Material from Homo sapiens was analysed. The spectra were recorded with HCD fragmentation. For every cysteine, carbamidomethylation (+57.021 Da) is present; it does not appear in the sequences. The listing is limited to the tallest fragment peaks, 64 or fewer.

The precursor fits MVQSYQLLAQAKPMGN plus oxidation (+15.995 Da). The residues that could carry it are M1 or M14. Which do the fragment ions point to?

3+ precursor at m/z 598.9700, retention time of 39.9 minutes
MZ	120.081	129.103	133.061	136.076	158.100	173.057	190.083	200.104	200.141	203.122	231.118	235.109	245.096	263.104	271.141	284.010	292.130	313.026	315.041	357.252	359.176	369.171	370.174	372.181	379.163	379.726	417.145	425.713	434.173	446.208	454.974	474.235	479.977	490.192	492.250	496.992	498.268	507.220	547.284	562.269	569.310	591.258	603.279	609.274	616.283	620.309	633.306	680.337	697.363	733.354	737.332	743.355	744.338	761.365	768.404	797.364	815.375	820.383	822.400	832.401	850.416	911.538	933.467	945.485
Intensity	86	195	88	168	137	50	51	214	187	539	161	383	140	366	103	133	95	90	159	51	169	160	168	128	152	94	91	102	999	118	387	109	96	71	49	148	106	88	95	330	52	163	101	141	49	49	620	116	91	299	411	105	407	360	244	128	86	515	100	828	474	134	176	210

When tested against y4 at 434.173, y6 at 633.306 and y8 at 832.401, the placement at M14 holds and the placement at M1 does not. The modification is on M14: MVQSYQLLAQAKPM[+15.9949]GN.

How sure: 99%
Fragment annotation: y1 = 133.061; y2 = 190.083; y4 = 434.173; y5 = 562.269; y6 = 633.306; y7 = 761.365; y8 = 832.401; y9 = 945.485; b2 = 231.118; b3 = 359.176; b4 = 446.208; b5 = 609.274; b6 = 737.332; b7 = 850.416; y2-NH3 = 173.057; y4-CH4SO = 370.174; y4-NH3 = 417.145; y5-CH4SO = 498.268; y6-CH4SO = 569.310; y6-NH3 = 616.283; y7-CH4SO = 697.363; y7-NH3 = 744.338; y8-CH4SO = 768.404; y8-NH3 = 815.375; b5-H2O = 591.258; a2 = 203.122; internal-AQ = 200.104; internal-AK = 200.141; internal-PM[+15.9949] = 245.096; internal-AQA = 271.141; internal-YQ = 292.130; internal-QSY = 379.163; internal-SYQL = 492.250; internal-QSYQ = 507.220; Y immonium = 136.076